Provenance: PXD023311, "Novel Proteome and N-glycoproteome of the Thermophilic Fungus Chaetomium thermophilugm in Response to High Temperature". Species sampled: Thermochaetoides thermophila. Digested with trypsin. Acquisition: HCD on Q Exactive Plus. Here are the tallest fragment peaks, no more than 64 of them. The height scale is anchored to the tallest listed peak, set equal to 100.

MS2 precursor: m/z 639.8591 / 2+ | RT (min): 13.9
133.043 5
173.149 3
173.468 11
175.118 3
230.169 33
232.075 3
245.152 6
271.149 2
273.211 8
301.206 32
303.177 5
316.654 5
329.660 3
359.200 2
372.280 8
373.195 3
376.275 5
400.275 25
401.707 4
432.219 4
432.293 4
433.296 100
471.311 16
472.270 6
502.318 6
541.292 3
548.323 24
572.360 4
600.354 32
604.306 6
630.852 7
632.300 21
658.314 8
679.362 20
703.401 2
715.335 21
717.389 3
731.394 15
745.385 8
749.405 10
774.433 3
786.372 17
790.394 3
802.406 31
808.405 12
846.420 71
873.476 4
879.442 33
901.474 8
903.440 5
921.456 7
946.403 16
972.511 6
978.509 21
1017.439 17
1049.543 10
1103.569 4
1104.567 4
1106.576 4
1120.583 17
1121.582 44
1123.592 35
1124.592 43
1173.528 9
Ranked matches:
* [TMT6plex]-AVAEMN[Deamidated]GK[TMT6plex] | 99%
Modified residues: a TMT 6/10/11-plex tag on the N-terminus, deamidation on N6 and a TMT 6/10/11-plex tag on K8 | Formula: C49[13C]8H97N11[15N]2O17S | Calculated monoisotopic mass: 1277.7055 Da | Mass error: -1.5 ppm | Share of listed intensity explained: 52% | Measured neutral mass: 1277.704 Da | Order not shown by the fragments: none
Matched peaks: [(230.169, "intact tag"), (273.211, "a_1"), (301.206, "b_1"), (372.280, "a_2"), (376.275, "y_1"), (400.275, "b_2"), (433.296, "y_2"), (471.311, "b_3"), (548.323, "y_3"), (572.360, "a_4"), (600.354, "b_4"), (630.852, "parent-H2O^2"), (679.362, "y_4"), (703.401, "a_5"), (731.394, "b_5"), (790.394, "y_5-H2O"), (808.405, "y_5"), (846.420, "b_6"), (879.442, "y_6"), (903.440, "b_7"), (978.509, "y_7")]